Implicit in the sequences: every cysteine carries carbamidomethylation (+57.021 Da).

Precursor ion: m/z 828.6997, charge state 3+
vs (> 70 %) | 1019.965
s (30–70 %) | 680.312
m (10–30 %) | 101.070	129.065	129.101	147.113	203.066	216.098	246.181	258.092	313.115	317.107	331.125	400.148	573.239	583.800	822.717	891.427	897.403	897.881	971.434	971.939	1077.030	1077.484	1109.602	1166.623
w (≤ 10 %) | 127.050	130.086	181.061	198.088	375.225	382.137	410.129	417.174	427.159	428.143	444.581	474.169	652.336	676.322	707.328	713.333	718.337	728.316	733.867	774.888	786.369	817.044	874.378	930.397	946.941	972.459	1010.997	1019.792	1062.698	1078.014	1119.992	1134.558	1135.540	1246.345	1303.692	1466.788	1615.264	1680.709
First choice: GASDNPCSEVYHGPHANSEVEVK with an M+1 precursor, 80%; GASDN(deam)PCSEVYHGPHANSEVEVK, 10%
Protein's organism: Homo sapiens
Precursor neutral mass: 2483.077 Da (M+1 peak)
What each peak is (best match):
mz,ion
1019.965,y18++
246.181,y2+
891.427,y16++
971.939,y17++ isotope
129.065,b2+
147.113,y1+
331.125,b4+
971.434,y17++
317.107,internal SDN
101.070,a2+
583.800,y11++
216.098,b3+
129.101,y1-H2O+
203.066,internal SD
258.092,internal PC
313.115,b4-H2O+
130.086,y1-NH3+
652.336,y12++
375.225,y3+
474.169,internal PCSE
428.143,b5-NH3+
733.867,y13++
198.088,b3-H2O+
427.159,b5-H2O+
774.888,y14-NH3++

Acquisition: Organism: Homo sapiens. The sample was digested using trypsin. Fragmentation was done with HCD.